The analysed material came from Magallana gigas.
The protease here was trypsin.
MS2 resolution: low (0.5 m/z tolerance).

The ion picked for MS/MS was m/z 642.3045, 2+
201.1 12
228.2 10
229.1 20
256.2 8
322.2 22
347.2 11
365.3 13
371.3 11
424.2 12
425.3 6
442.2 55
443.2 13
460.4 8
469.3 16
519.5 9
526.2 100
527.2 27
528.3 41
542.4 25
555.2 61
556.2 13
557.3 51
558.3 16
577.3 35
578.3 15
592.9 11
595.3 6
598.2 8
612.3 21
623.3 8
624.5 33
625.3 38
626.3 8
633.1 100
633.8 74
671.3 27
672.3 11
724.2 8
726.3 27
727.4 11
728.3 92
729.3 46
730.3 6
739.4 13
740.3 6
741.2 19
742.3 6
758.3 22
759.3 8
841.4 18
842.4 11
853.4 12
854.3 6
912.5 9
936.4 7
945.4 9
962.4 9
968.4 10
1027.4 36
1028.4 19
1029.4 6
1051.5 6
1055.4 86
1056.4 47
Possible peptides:
1. VESDNNVGFFR	99%
Modified residues: none
Formula: C56H82N16O19
Monoisotopic mass: 1282.5942 Da
Precursor mass error: +0.2 ppm
Bond coverage: 9 of 10
Ion assignments: 633.1 (precursor-H2O^2+) | 526.2 (y4) | 1055.4 (y9) | 1056.4 (y9 M+1) | 528.3 (y9^2+) | 625.3 (y5) | 322.2 (y2) | 758.3 (b7) | 229.1 (b2) | 741.2 (b7-NH3) | 469.3 (y3) | 739.4 (y6) | 853.4 (y7) | 201.1 (a2) | 592.9 (y10^2+) | 968.4 (y8) | 962.4 (b9) | 945.4 (b9-NH3) | 759.3 (b7 M+1) | 626.3 (y5 M+1) | 742.3 (b7-NH3 M+1) | 854.3 (y7 M+1)